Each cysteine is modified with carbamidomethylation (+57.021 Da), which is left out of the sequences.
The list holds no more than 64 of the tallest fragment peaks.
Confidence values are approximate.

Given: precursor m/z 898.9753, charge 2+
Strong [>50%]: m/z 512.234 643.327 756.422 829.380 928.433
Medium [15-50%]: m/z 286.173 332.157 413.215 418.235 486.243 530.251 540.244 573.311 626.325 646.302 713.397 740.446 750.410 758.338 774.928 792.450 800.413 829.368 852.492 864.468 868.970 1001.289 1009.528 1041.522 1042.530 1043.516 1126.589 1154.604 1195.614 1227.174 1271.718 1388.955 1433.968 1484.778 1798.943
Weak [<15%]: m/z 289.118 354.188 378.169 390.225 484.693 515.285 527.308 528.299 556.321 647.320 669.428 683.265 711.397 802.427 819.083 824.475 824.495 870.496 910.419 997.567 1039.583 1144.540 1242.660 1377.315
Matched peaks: a3 at 286.17 | b5-18 at 512.23 | b5 at 530.25 | b6 at 643.33 | b7 at 756.42 | y6 at 758.34 | y7 at 829.37 | y8-18 at 910.42 | y8 at 928.43 | b10 at 1039.58 | y9 at 1041.52 | y10 at 1154.60
Putative peptide: LEADTLLLVADEFGYK, fairly high, 90%
Formula: C83H129N17O27
Theoretical neutral mass: 1795.9244 Da
Error: +6.5 ppm
Share of listed intensity explained: 34%
Cleavages seen: 6 of 15
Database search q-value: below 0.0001
Source protein: Translation initiation factor IF-2 (infB, A0A3M7TCL1)
Residues: 446-461
Protein's organism: Chryseobacterium nematophagum
Observed mass: 1795.936 Da
Residues the ladder does not order: L1-T5, D11-K16

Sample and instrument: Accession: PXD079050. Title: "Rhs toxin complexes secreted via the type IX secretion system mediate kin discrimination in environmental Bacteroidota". The sample was taken from Chryseobacterium nematophagum. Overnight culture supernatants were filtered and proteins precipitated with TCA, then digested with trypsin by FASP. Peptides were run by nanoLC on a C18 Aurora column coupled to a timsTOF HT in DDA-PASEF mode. Conditions of this sample: material: culture supernatant (secreted proteins); genotype: wild type; time: overnight culture; extract: TCA precipitation. Digestion enzyme: trypsin. Recorded on timsTOF HT.